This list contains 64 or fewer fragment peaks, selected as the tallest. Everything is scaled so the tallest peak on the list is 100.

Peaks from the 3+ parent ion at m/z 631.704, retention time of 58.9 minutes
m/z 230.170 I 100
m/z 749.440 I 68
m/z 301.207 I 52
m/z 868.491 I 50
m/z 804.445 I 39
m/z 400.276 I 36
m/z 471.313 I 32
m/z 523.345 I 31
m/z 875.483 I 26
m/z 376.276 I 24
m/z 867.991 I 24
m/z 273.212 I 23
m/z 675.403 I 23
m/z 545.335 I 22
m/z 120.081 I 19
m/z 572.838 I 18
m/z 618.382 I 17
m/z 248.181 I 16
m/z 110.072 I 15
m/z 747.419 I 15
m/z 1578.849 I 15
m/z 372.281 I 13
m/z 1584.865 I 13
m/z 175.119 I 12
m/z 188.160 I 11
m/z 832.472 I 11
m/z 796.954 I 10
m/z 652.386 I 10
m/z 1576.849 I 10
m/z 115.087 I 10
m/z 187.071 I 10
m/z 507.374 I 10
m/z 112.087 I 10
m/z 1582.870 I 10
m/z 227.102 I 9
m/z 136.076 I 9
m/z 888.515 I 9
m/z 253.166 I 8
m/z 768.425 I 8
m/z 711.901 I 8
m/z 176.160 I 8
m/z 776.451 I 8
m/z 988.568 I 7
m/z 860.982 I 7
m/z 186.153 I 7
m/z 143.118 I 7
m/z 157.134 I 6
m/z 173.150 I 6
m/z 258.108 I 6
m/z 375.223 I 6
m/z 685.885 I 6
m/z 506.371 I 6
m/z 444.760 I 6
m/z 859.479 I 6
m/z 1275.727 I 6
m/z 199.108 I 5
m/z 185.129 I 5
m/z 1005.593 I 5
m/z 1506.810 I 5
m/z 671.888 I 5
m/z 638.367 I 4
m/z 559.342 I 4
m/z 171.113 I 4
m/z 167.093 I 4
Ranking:
1. [TMT6plex]-AVAFGEALRPEFK[TMT6plex]: 0.99
PTMs: a TMT 6/10/11-plex tag on the N-terminus and a TMT 6/10/11-plex tag on K13
Chemical formula: C83[13C]8H143N19[15N]2O22
Monoisotopic mass: 1892.0926 Da
Protein: Serine hydroxymethyltransferase (glyA, Q31RK5)
Organism: Synechococcus elongatus
Neutral mass: 1892.090 Da
Order not shown by the fragments: none
Fragment annotation: 230.170 -> cleaved tag; 749.440 -> y(4); 301.207 -> b(1); 804.445 -> b(6); 400.276 -> b(2); 471.313 -> b(3); 523.345 -> y(2); 875.483 -> b(7); 376.276 -> y(1); 273.212 -> a(1); 675.403 -> b(5); 545.335 -> y(7)++; 120.081 -> imm(F); 572.838 -> b(9)++; 618.382 -> b(4); 747.419 -> y(11)++; 372.281 -> a(2); 796.954 -> y(12)++; 652.386 -> y(3); 187.071 -> internal GE; 112.087 -> imm(R-NH3); 227.102 -> internal PE; 888.515 -> y(5)-NH3; 711.901 -> y(10)++; 776.451 -> a(6); 988.568 -> b(8); 143.118 -> internal VA-CO; 157.134 -> internal AL-CO; 258.108 -> internal GEA; 375.223 -> y(4)++; 685.885 -> b(11)++; 444.760 -> y(5)-NH3++; 1275.727 -> y(9); 199.108 -> internal PE-CO; 185.129 -> internal AL; 638.367 -> y(9)++; 171.113 -> internal VA

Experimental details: Organism: Synechococcus elongatus PCC 7942 = FACHB-805. Recorded for this sample: strain: PCC 7942. The sample was digested using trypsin. Instrument of acquisition: Q Exactive HF.